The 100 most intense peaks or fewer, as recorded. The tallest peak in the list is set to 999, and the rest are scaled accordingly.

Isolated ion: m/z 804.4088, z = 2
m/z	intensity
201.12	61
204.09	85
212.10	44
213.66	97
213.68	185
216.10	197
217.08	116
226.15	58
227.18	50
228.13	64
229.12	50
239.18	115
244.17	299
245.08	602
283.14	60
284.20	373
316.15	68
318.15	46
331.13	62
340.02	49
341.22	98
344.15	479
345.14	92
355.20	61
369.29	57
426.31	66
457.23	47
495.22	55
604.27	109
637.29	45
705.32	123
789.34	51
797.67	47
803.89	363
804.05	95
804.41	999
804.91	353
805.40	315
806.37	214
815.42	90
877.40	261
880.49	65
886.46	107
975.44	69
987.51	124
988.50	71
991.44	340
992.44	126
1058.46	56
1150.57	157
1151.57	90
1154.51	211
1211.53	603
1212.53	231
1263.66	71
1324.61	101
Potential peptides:
1. IGLLGYNATTENADR - secure
Mods: none | Formula: C68H110N20O25 | Theoretical neutral mass: 1606.7951 Da | Precursor mass error: +4.9 ppm | Matched intensity: 55% | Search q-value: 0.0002 | Organism: Rattus norvegicus | Order not shown by the fragments: I1-L3, E11-R15
Annotated peaks: {"804.41": "precursor++", "1211.53": "y11", "344.15": "y3-NH3", "284.20": "b3", "804.91": "precursor++ iso1", "991.44": "y9", "877.40": "y8", "1212.53": "y11 iso1", "806.37": "y7", "1154.51": "y10", "992.44": "y9 iso1", "987.51": "b10-NH3", "705.32": "y6", "604.27": "y5", "886.46": "b9-NH3", "1324.61": "y12", "341.22": "internal GLLG", "345.14": "internal TEN", "789.34": "y7-NH3"}

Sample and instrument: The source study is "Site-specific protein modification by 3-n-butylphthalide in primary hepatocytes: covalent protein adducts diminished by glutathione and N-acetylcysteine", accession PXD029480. The sample was sourced from Rattus norvegicus. The study compares the hepatotoxicity of 3-n-butylphthalide and its major metabolites in primary human and rat hepatocytes, and maps covalent protein adducts formed by the reactive metabolite 3-OH-NBP. It also tests whether glutathione or N-acetylcysteine reduces these adducts. The single deposited run appears to be a control sample from rat hepatocytes. Digestion protease: trypsin. The mass spectrometer used for acquisition was Q Exactive HF-X.